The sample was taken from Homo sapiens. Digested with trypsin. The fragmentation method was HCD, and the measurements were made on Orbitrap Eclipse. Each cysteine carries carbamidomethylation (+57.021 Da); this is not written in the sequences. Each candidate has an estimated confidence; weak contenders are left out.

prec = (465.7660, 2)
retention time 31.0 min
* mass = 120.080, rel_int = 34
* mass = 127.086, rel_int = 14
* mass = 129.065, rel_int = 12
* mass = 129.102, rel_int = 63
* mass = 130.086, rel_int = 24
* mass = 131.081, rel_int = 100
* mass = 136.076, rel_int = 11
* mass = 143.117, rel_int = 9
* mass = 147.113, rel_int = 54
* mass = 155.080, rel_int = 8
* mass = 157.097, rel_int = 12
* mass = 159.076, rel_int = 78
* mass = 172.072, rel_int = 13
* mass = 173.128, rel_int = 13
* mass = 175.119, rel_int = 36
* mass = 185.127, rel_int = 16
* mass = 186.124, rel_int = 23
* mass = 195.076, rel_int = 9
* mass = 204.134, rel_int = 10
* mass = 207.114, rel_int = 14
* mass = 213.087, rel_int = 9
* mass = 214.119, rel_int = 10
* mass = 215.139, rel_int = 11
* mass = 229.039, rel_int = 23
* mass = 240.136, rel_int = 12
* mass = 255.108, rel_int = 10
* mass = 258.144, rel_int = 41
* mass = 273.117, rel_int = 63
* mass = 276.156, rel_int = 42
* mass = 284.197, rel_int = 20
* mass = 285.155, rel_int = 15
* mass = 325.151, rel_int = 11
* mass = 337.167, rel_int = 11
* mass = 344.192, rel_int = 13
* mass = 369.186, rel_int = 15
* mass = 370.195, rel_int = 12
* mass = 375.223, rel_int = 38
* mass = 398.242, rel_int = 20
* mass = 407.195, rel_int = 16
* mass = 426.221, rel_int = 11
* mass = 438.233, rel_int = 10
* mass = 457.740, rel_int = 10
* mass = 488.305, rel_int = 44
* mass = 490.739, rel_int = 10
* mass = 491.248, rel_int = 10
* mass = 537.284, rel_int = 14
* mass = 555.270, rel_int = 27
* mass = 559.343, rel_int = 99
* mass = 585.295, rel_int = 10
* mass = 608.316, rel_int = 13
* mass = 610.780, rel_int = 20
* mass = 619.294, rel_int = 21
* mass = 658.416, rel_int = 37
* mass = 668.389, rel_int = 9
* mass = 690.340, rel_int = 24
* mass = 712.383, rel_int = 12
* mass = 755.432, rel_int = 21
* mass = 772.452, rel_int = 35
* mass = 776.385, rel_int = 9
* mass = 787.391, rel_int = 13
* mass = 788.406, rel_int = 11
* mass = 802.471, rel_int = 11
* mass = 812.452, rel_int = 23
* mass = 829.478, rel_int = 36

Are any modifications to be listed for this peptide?
No modifications to list.

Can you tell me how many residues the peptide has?
9 amino acid residues.

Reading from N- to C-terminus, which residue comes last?
The residue is lysine (K).

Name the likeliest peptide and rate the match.
1. TGNVALVEK [confident, 99%]

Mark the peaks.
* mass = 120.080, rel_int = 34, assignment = unknown
* mass = 127.086, rel_int = 14, assignment = unknown
* mass = 129.065, rel_int = 12, assignment = unknown
* mass = 129.102, rel_int = 63, assignment = y1-H2O
* mass = 130.086, rel_int = 24, assignment = y1-NH3
* mass = 131.081, rel_int = 100, assignment = a2
* mass = 136.076, rel_int = 11, assignment = unknown
* mass = 143.117, rel_int = 9, assignment = unknown
* mass = 147.113, rel_int = 54, assignment = y1
* mass = 155.080, rel_int = 8, assignment = unknown
* mass = 157.097, rel_int = 12, assignment = unknown
* mass = 159.076, rel_int = 78, assignment = b2
* mass = 172.072, rel_int = 13, assignment = internal GN
* mass = 173.128, rel_int = 13, assignment = unknown
* mass = 175.119, rel_int = 36, assignment = unknown
* mass = 185.127, rel_int = 16, assignment = internal AL
* mass = 186.124, rel_int = 23, assignment = internal NV-CO
* mass = 195.076, rel_int = 9, assignment = unknown
* mass = 204.134, rel_int = 10, assignment = unknown
* mass = 207.114, rel_int = 14, assignment = unknown
* mass = 213.087, rel_int = 9, assignment = unknown
* mass = 214.119, rel_int = 10, assignment = internal NV
* mass = 215.139, rel_int = 11, assignment = unknown
* mass = 229.039, rel_int = 23, assignment = unknown
* mass = 240.136, rel_int = 12, assignment = unknown
* mass = 255.108, rel_int = 10, assignment = b3-H2O
* mass = 258.144, rel_int = 41, assignment = y2-H2O
* mass = 273.117, rel_int = 63, assignment = b3
* mass = 276.156, rel_int = 42, assignment = y2
* mass = 284.197, rel_int = 20, assignment = internal VAL
* mass = 285.155, rel_int = 15, assignment = internal NVA
* mass = 325.151, rel_int = 11, assignment = unknown
* mass = 337.167, rel_int = 11, assignment = unknown
* mass = 344.192, rel_int = 13, assignment = unknown
* mass = 369.186, rel_int = 15, assignment = unknown
* mass = 370.195, rel_int = 12, assignment = unknown
* mass = 375.223, rel_int = 38, assignment = y3
* mass = 398.242, rel_int = 20, assignment = internal NVAL
* mass = 407.195, rel_int = 16, assignment = unknown
* mass = 426.221, rel_int = 11, assignment = unknown
* mass = 438.233, rel_int = 10, assignment = unknown
* mass = 457.740, rel_int = 10, assignment = unknown
* mass = 488.305, rel_int = 44, assignment = y4
* mass = 490.739, rel_int = 10, assignment = unknown
* mass = 491.248, rel_int = 10, assignment = unknown
* mass = 537.284, rel_int = 14, assignment = unknown
* mass = 555.270, rel_int = 27, assignment = unknown
* mass = 559.343, rel_int = 99, assignment = y5
* mass = 585.295, rel_int = 10, assignment = unknown
* mass = 608.316, rel_int = 13, assignment = unknown
* mass = 610.780, rel_int = 20, assignment = unknown
* mass = 619.294, rel_int = 21, assignment = unknown
* mass = 658.416, rel_int = 37, assignment = y6
* mass = 668.389, rel_int = 9, assignment = unknown
* mass = 690.340, rel_int = 24, assignment = unknown
* mass = 712.383, rel_int = 12, assignment = unknown
* mass = 755.432, rel_int = 21, assignment = y7-NH3
* mass = 772.452, rel_int = 35, assignment = y7
* mass = 776.385, rel_int = 9, assignment = unknown
* mass = 787.391, rel_int = 13, assignment = unknown
* mass = 788.406, rel_int = 11, assignment = unknown
* mass = 802.471, rel_int = 11, assignment = unknown
* mass = 812.452, rel_int = 23, assignment = y8-NH3
* mass = 829.478, rel_int = 36, assignment = y8

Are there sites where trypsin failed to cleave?
No missed sites.

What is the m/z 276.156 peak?
m/z 276.156 is identified as y2, representing the last 2 residues (EK), charge 1+.